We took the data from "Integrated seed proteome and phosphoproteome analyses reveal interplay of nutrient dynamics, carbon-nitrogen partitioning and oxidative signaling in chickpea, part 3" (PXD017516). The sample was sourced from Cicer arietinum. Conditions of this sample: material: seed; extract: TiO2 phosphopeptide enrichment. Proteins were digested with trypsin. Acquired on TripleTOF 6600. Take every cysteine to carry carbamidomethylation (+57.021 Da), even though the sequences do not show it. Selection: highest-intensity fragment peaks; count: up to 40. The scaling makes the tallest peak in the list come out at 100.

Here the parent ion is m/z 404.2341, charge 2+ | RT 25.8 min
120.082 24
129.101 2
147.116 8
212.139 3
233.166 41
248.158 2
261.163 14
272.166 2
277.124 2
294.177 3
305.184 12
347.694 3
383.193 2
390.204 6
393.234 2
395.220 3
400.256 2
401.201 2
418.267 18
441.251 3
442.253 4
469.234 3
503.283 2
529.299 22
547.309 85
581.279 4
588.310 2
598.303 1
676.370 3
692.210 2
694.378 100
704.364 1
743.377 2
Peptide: LFELGTK
Posterior probability: 0.99
Chemical formula: C38H62N8O11; Theoretical neutral mass: 806.4538 Da; Mass error: -0.2 ppm; Bonds covered: 6 of 6; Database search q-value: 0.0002; Source protein: Probable acylpyruvase FAHD1, mitochondrial (LOC101491289, A0A1S2YQ65); Position in protein: 9-15; Measured neutral mass: 806.454 Da; Order not fixed by the main ion series: none
Assigned peaks: 694.378 = y6; 547.309 = y5; 233.166 = a2; 120.082 = immonium F; 529.299 = y5-H2O; 418.267 = y4; 261.163 = b2; 305.184 = y3; 147.116 = y1; 390.204 = b3; 347.694 = y6++; 676.370 = y6-H2O; 248.158 = y2; 400.256 = y4-H2O; 401.201 = internal ELGT; 503.283 = b4